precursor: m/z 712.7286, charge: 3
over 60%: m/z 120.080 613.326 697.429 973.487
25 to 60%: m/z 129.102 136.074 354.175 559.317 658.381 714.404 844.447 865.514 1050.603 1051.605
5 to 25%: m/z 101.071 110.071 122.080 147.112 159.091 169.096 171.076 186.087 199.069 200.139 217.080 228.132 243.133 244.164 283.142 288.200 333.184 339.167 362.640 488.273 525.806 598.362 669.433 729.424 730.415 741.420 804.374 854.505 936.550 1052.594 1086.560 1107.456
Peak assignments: y2 288.200; y4 488.273; y5 559.317; y6 658.381; y7 729.424; y8 844.447; y9 973.487; y10 1086.560; b5 598.362; b6 697.429; b8 865.514; b9 936.550; b10 1050.603; b10++ 525.806; a6 669.433; int. PA 169.096; int. AN 186.087; int. LN-CO 200.139; int. LN 228.132; int. IE 243.133; int. PAAN 354.175; b10 isotope 1051.605
Proposed sequence: RLNITVPAANIEDAVAAELR, 0.99
Monoisotopic mass: 2135.1699 Da
Matched intensity: 58%
Backbone bonds with an ion: 12 of 19
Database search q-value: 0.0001
Protein match: Trigger factor (tig, Q9KQS5)
Taxon: Vibrio cholerae
Observed mass: 2135.164 Da
Stretches of unproven order: R1-T5, P7-A8, A17-E18, L19-R20

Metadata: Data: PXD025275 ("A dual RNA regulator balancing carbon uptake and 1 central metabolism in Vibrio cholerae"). The sample originates from Vibrio cholerae O1 biovar El Tor str. N16961. Recorded for this sample: material: cell lysate immunoprecipitate; genotype: wild type with SPA-tagged vcdP over-expression plasmid; treatment: anti-FLAG pull-down; medium: LB; time: mid-log phase. The enzyme used for digestion was trypsin. These are HCD spectra acquired on Q Exactive Plus.